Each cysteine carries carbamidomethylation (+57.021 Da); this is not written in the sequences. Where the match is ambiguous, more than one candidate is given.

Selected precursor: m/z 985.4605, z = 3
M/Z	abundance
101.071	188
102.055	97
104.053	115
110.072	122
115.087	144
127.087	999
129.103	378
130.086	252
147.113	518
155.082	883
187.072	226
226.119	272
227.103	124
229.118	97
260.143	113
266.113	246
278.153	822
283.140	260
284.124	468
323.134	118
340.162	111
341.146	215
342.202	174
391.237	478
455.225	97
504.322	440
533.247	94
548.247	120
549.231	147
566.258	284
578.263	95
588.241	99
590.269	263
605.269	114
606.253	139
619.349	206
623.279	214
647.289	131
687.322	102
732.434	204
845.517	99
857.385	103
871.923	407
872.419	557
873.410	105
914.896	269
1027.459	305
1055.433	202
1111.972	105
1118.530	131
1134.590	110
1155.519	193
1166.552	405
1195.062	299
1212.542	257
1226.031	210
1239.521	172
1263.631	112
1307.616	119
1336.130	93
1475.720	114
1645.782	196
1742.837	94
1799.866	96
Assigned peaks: 147.113: y1; 278.153: y2; 391.237: y3; 504.322: y4; 619.349: y5; 732.434: y6; 845.517: y7; 1134.590: y9; 1263.631: y10; 1475.720: y12; 1645.782: y14; 1742.837: y15; 871.923: y15++; 1799.866: y16; 1166.552: y21++; 1195.062: y22++; 1307.616: y24++; 1336.130: y25++; 155.082: b2; 284.124: b3; 341.146: b4; 566.258: b6; 623.279: b7; 1027.459: b11; 1155.519: b12; 578.263: b12++; 1212.542: b13; 1055.433: b21++; 1111.972: b22++; 1226.031: b24++; 129.103: y1-H2O; 130.086: y1-NH3; 260.143: y2-H2O; 266.113: b3-H2O; 323.134: b4-H2O; 548.247: b6-H2O; 549.231: b6-NH3; 605.269: b7-H2O; 606.253: b7-NH3; 127.087: a2; 187.072: int. EG; 226.119: int. PQ; 227.103: int. PE; 229.118: int. LD; 283.140: int. GPQ; 340.162: int. GPQG; 342.202: int. ILD; 533.247: int. PP(+15.99)GHQ; 590.269: int. PP(+15.99)GHQG; 101.071: Q immonium; 102.055: E immonium; 104.053: M immonium; 110.072: H immonium; 872.419: y15++ iso1
Rank 1: GPEGPQGPP(+15.99)GHQGPP(+15.99)GPDECEILDIIMK, 65% or other, 35%

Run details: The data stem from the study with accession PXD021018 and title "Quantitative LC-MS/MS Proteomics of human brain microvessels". Organism(s): Homo sapiens. Experimental condition: material: brain microvessels; extract: tryptic peptides (FASP). Digestion protease: trypsin. Recorded with HCD fragmentation (instrument: Q Exactive HF).